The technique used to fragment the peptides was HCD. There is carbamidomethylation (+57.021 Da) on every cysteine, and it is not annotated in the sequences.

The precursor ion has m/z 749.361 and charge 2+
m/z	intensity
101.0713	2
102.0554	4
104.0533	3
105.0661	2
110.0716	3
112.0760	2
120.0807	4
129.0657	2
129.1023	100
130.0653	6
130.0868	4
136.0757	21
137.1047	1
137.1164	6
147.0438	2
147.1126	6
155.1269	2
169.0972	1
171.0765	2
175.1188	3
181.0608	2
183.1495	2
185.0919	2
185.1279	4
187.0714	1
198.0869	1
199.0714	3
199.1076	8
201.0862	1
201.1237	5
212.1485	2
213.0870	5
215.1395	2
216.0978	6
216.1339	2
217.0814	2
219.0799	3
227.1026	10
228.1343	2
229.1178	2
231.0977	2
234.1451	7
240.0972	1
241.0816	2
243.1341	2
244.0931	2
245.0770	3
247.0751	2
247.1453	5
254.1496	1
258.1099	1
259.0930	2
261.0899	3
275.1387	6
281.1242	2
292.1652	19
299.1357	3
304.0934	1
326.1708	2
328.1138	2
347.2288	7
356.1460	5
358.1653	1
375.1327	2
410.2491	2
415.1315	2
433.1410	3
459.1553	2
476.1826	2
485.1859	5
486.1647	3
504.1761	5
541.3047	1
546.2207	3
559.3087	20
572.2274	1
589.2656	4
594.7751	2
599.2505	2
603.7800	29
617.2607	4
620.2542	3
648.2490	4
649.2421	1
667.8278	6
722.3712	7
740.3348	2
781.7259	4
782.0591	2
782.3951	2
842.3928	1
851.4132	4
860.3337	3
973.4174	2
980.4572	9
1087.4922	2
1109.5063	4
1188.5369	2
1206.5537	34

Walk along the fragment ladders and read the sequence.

The precursor ion (m/z 749.361, charge 2+) has a neutral mass of 1496.707 Da.

For the y series, read from the C-terminus and start from water plus a proton (19.018):
y1 147.1126: +128.0948 = K
y2 234.1451: +87.0325 = S
y3 347.2288: +113.0837 = L/I
y5 559.3087: +212.0799 = tentatively D + P, order unknown
y6 722.3712: +163.0625 = Y
y7 851.4132: +129.0420 = E
y8 980.4572: +129.0440 = E
y9 1109.5063: +129.0491 = E
y10 1206.5537: +97.0474 = P
Taking the last y ion from MH+ leaves 291.16 = tentatively K + Y, order unknown

Sequence with mass gaps: [291.16 Da]PEEEY[212.0799 Da]LSK. L = Leu or Ile.

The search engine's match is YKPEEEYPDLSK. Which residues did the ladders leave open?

- YK: calculated 291.158, observed 291.16
- PD: calculated 212.080, observed 212.0799
Peptide mass: 1496.703 Da (calculated).

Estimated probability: 99%
Interpreted peaks:
ion	m/z
y1-H2O	129.1023
y10	1206.5537
y10++	603.7800
Y immonium	136.0757
y5	559.3087
b2	292.1652
y8	980.4572
y6	722.3712
y2	234.1451
y3	347.2288
y11++	667.8278
b2-NH3	275.1387
y1	147.1126
internal PEE	356.1460
internal PEEE	485.1859
E immonium	102.0554
y7	851.4132
internal PEEEY	648.2490
y9	1109.5063
y1-NH3	130.0868
y10-H2O++	594.7751
y10-H2O	1188.5369
internal PDL	326.1708
y2-H2O	216.1339